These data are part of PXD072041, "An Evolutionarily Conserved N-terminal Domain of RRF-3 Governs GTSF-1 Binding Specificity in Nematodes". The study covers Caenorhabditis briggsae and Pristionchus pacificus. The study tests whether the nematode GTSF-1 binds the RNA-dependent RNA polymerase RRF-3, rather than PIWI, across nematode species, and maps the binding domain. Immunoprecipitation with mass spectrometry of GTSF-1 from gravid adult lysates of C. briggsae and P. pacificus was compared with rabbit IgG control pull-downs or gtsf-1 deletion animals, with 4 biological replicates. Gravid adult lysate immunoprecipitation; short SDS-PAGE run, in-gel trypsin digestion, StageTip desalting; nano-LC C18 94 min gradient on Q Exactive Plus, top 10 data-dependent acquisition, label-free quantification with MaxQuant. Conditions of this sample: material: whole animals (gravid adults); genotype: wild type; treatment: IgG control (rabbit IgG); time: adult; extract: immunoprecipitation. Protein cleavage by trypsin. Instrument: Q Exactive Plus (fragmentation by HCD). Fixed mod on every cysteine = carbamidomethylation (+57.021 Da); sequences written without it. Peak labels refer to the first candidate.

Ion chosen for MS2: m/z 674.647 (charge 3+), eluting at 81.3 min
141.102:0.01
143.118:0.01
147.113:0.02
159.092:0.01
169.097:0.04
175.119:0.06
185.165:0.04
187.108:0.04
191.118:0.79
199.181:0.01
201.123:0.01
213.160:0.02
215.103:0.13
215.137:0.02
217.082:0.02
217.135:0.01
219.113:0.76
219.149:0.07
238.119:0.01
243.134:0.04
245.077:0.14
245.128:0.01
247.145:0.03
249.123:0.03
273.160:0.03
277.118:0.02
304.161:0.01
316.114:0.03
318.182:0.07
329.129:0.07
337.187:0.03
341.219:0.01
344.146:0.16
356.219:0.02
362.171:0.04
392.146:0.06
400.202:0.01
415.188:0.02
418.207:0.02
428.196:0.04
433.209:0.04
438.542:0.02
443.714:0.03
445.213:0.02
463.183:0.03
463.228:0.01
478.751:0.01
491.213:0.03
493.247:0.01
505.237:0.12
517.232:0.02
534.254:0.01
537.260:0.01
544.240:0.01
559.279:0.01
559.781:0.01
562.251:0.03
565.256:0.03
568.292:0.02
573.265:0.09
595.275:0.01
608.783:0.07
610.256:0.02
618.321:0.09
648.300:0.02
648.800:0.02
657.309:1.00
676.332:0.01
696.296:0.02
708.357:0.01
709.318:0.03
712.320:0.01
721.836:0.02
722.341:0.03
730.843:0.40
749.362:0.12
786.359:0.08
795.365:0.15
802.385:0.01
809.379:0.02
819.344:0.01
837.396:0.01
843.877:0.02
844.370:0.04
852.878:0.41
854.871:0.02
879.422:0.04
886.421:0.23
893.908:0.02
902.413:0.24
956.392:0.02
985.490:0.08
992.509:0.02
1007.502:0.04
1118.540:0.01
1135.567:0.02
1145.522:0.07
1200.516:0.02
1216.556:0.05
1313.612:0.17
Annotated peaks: 175.119 y1 +R, 304.161 y2 +E, 418.207 y3 +N, 505.237 y4 +S, 618.321 y5 +I, 749.362 y6 +M, 886.421 y7 +H, 443.714 y7^2, 985.490 y8 +V, 493.247 y8^2, 1145.522 y9 +C, 573.265 y9^2, 1216.556 y10 +A, 608.783 y10^2, 1313.612 y11 +P, 657.309 y11^2, 730.843 y12^2 +F, 795.365 y13^2 +E, 852.878 y14^2 +D, 902.413 y15^2 +V, 219.113 b2 +AF, 318.182 b3 +V, 433.209 b4 +D, 562.251 b5 +E, 709.318 b6 +F, 648.300 y11-H2O^2, 648.800 y11-NH3^2, 721.836 y12-H2O^2, 786.359 y13-H2O^2, 843.877 y14-H2O^2, 844.370 y14-NH3^2, 544.240 b5-H2O, 191.118 a2, 534.254 a5, 141.102 int PA-CO, 169.097 int PA, 187.108 int VD-CO, 201.123 int IS, 215.103 int VD, 217.082 int DE-CO, 217.135 int FP-CO, 219.149 int FV-CO, 245.077 int DE, 245.128 int FP, 247.145 int FV, 249.123 int EF-CO, 277.118 int EF, 329.129 int PAC, 344.146 int VDE, 362.171 int FVD, 392.146 int DEF, 428.196 int PACV, 491.213 int FVDE, 565.256 int PACVH, 696.296 int PACVHM, 722.341 y12-H2O^2 iso1
Best hit: AFVDEFPACVHMISNER, secure
Mods: only the fixed ones | Explained intensity: 89% | Cleavages seen: 15 of 16